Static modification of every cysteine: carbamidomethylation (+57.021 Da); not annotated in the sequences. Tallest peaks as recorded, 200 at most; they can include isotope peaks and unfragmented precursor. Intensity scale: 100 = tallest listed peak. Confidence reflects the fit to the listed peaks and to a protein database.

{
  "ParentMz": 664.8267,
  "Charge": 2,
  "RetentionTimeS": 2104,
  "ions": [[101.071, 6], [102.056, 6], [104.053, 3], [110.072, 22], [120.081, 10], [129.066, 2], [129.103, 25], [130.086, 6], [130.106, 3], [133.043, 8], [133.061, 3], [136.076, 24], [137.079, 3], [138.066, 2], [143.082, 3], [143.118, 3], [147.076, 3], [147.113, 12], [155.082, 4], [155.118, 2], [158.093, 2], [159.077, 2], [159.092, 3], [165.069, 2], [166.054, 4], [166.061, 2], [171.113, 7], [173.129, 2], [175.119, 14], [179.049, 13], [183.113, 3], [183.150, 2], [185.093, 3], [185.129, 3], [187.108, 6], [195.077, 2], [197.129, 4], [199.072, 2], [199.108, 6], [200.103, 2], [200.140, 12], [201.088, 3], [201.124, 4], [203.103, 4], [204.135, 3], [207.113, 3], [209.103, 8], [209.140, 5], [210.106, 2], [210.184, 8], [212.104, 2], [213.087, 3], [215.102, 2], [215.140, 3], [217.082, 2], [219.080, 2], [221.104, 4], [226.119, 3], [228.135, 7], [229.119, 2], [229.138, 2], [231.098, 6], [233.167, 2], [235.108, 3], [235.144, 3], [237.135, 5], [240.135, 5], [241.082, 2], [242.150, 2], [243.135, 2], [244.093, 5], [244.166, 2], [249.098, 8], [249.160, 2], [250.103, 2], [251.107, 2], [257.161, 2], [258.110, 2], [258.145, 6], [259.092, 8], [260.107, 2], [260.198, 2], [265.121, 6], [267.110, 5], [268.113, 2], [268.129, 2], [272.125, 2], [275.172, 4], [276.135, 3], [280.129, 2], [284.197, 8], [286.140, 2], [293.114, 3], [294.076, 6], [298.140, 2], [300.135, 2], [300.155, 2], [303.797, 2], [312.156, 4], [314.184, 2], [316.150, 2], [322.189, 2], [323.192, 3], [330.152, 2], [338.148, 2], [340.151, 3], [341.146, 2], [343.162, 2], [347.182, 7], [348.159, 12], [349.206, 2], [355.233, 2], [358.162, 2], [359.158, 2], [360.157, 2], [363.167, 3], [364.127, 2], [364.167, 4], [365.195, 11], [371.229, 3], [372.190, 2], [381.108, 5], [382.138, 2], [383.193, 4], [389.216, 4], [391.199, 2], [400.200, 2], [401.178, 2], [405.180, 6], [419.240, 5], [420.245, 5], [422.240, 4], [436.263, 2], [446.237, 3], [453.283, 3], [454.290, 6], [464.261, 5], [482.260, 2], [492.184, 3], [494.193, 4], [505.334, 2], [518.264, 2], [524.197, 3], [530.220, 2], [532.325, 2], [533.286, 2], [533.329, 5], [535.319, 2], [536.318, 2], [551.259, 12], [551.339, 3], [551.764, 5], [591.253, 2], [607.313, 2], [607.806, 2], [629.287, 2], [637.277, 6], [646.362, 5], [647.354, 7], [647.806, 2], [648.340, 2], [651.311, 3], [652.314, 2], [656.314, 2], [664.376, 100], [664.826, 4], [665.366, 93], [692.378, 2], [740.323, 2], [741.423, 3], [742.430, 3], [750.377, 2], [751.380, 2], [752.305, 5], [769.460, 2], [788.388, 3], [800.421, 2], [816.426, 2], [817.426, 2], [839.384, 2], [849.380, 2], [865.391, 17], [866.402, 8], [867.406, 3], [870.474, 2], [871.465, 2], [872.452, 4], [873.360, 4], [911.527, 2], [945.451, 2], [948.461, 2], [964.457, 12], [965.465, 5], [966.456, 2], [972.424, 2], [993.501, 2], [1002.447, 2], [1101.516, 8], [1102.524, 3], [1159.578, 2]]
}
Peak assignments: 147.113 y1, 204.135 y2, 364.167 y3, 524.197 y4, 637.277 y5, 752.305 y6, 865.391 y7, 964.457 y8, 1101.516 y9, 551.259 y9(2+), 607.806 y10(2+), 228.135 b2, 365.195 b3, 464.261 b4, 692.378 b6, 129.103 y1-18, 130.086 y1-17, 187.108 y2-17, 347.182 b3-18, 948.461 b8-17, 200.140 a2, 664.376 a6, 656.314 precursor-17(2+), 664.826 precursor(2+), 110.072 Imm-H, 133.043 Imm-C(cam), 130.106 y1-18 13C, 229.138 b2 13C, 551.764 y9(2+) 13C, 866.402 y7 13C, 867.406 y7 13C2, 965.465 y8 13C, 1102.524 y9 13C
Putative IDs:
#1 NIHVLDLCCGK 0.99
Modifications: only the fixed ones
Error: +0.9 ppm
Share of listed intensity explained: 34%
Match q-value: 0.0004
Protein: mRNA (guanine-N(7))-methyltransferase (LOC116289651, A0A6P8HIP5)
Measured neutral mass: 1327.639 Da
Order not shown by the fragments: none

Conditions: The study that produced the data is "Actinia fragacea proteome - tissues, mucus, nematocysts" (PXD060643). Material from Actinia fragacea was analysed. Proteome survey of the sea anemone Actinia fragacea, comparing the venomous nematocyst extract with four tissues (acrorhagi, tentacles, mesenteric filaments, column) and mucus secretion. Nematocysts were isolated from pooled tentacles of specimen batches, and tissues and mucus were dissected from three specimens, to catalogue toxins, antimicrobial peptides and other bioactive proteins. For digestion, trypsin was used. Acquisition: HCD on Q Exactive HF.